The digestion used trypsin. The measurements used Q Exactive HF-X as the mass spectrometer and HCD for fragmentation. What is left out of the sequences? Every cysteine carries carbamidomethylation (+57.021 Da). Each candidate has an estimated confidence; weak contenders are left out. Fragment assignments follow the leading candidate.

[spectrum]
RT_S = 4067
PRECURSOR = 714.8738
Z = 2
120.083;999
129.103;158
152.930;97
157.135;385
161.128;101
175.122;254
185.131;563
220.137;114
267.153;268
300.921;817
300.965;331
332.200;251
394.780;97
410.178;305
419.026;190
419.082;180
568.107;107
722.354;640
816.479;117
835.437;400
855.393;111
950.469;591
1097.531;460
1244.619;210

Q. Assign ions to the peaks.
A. 175.122: y1 | 722.354: y6 | 835.437: y7 | 950.469: y8 | 1097.531: y9 | 1244.619: y10 | 185.131: b2 | 332.200: b3 | 157.135: a2 | 410.178: int(FFD) | 120.083: imm. F

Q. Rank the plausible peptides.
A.
  ALFFDIGDFIDR, 99%